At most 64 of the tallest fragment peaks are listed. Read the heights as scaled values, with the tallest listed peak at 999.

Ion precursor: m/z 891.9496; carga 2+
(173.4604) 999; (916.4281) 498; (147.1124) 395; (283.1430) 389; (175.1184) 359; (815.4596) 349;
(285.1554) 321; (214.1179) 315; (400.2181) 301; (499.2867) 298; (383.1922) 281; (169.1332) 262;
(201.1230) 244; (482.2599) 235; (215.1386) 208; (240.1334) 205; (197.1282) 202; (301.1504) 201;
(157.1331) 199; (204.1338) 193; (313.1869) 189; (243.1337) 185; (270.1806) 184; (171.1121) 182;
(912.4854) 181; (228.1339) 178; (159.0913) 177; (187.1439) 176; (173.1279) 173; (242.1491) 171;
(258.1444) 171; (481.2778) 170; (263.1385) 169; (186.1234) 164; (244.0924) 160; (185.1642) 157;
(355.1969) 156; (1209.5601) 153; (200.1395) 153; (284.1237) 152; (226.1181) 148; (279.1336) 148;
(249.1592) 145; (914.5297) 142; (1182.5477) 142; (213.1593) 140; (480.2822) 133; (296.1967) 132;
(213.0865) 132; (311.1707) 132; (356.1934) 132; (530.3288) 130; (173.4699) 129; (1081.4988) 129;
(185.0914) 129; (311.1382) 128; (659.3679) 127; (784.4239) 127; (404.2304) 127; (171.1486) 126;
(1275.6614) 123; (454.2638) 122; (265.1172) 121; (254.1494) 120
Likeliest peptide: FYTNDDLVGVEVGGAVK
Assignment confidence: 0.90
Formula: C80H123N19O27
Calculated mass: 1781.8836 Da
Matched intensity: 13%
Bond coverage: 6 of 16
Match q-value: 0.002
Fragment matches:
ion	m/z
y1	147.1124
a2	283.1430
y9	815.4596
y10	914.5297
y6	530.3288
b2	311.1382
y7	659.3679

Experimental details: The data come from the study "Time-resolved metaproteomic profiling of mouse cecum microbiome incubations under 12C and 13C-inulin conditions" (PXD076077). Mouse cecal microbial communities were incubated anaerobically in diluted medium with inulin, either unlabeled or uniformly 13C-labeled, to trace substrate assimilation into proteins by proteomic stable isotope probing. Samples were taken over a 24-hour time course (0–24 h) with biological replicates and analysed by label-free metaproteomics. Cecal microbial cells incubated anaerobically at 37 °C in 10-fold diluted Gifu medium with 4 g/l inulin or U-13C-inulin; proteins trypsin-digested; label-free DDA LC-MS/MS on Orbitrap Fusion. Proteins were cut into peptides with trypsin. Peptides were fragmented with HCD and the spectra were recorded on Orbitrap Fusion.